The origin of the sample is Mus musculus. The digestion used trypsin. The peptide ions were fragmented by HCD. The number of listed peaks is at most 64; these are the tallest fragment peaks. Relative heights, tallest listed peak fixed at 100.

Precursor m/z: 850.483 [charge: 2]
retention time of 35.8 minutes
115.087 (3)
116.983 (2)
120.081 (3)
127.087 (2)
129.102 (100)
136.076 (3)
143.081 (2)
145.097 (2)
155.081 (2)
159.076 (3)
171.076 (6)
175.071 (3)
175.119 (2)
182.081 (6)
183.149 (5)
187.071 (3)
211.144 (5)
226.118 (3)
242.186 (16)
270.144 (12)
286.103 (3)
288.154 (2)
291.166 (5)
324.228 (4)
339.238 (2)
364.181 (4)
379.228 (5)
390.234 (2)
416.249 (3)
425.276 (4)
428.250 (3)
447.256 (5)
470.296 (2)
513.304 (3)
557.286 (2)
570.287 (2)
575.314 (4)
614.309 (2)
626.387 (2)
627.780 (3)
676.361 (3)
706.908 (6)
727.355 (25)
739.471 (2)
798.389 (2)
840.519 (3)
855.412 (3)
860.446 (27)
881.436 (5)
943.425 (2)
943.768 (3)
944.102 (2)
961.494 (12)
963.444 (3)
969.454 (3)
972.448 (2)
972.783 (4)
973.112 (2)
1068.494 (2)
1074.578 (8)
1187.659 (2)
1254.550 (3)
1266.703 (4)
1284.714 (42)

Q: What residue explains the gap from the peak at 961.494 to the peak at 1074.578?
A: Peak-to-peak difference 113.084; matches leucine or isoleucine (L/I), residue mass 113.084.

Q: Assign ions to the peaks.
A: 129.102 (y1-H2O) | 175.071 (b2) | 270.144 (b3-H2O) | 288.154 (b3) | 291.166 (y3) | 324.228 (internal-PIL) | 339.238 (internal-LKP) | 390.234 (y4) | 416.249 (b4) | 425.276 (internal-PILT) | 447.256 (y5) | 513.304 (b5) | 575.314 (y7) | 626.387 (b6) | 676.361 (y8) | 706.908 (y15++) | 739.471 (b7) | 840.519 (b8) | 860.446 (y10) | 961.494 (y11) | 1074.578 (y12) | 1187.659 (y13) | 1266.703 (y14-H2O) | 1284.714 (y14)

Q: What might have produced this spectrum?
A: SSLKPILTPSTGAGVGSK
Assignment confidence: 99%

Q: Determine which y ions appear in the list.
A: y3, y4, y5, y7, y8, y10, y11, y12, y13, y14 and y15.

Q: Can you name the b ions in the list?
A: b2, b3, b4, b5, b6, b7 and b8.

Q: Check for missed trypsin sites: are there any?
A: Missed cleavages: none.

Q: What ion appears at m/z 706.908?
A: The identity of the m/z 706.908 peak is y15++: the last 15 residues (KPILTPSTGAGVGSK), charge 2+.